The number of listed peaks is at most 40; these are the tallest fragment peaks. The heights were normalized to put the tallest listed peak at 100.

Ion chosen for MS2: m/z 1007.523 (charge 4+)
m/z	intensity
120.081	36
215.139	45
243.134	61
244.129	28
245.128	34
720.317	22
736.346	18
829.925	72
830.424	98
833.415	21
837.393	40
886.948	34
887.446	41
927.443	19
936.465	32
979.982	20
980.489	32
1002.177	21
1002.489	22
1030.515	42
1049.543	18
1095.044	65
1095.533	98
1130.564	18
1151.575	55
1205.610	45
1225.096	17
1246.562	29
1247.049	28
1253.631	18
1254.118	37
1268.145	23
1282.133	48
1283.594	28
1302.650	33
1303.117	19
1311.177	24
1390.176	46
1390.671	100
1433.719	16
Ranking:
#1 RVPILSDPAFAAPSAVVEHDDAFGASPFLLVTDTGTSAGK (confidence 60%)
#2 something else (confidence 40%)
Measured neutral mass: 4026.063 Da
Assignments: 736.346 = y8, 837.393 = y9, 936.465 = y10, 1049.543 = y11, 1095.044 = y22-H2O++, 1095.533 = y22-NH3++, 120.081 = b2-NH3++, 1302.650 = b26-NH3++

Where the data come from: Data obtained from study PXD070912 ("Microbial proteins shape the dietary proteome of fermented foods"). Sample conditions: material: tempeh; extract: SDS lysate, S-Trap tryptic peptides. The digestion used trypsin. Fragmentation by HCD; spectra measured on Orbitrap Exploris 480.